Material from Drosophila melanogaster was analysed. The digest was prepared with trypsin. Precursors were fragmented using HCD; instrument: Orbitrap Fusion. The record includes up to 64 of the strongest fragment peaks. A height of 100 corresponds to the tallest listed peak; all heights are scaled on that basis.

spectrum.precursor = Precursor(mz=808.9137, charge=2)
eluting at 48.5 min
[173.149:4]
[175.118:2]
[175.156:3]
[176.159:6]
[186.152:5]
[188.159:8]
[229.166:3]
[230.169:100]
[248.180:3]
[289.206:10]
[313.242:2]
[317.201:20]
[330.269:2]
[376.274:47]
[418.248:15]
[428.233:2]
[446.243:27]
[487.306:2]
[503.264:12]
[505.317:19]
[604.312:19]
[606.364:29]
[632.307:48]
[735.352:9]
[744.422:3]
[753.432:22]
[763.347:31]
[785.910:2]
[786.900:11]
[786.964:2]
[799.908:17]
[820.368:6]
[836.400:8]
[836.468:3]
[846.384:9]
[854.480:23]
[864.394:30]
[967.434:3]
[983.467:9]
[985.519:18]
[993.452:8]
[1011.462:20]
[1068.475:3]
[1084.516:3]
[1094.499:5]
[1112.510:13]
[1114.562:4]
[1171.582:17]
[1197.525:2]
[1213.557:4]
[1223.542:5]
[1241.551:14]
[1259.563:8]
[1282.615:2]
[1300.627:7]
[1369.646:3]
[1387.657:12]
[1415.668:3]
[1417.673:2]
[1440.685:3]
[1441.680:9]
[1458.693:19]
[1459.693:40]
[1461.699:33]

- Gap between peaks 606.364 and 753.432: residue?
  Spacing 147.068 -> phenylalanine (F), residue mass 147.068.

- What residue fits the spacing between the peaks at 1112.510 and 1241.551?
  The step is 129.041; glutamate (E) has residue mass 129.043 and matches it.

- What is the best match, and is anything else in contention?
  (+229.16)-SEGEMTFTEK(+229.16) (confident, 99%)

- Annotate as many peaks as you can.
  y1 376.274
y2 505.317
y3 606.364
y4 753.432
y5 854.480
y6 985.519
y7 1114.562
y8 1171.582
y9 1300.627
b1 317.201
b2 446.243
b3 503.264
b4 632.307
b5 763.347
b6 864.394
b7 1011.462
b8 1112.510
b9 1241.551
y2-H2O 487.306
y5-H2O 836.468
y9-H2O 1282.615
b2-H2O 428.233
b6-H2O 846.384
b7-H2O 993.452
b8-H2O 1094.499
b9-H2O 1223.542
a1 289.206
a2 418.248
a4 604.312
a5 735.352
a6 836.400
a7 983.467
a8 1084.516
a9 1213.557
precursor-H2O++ 799.908
cleaved tag 230.169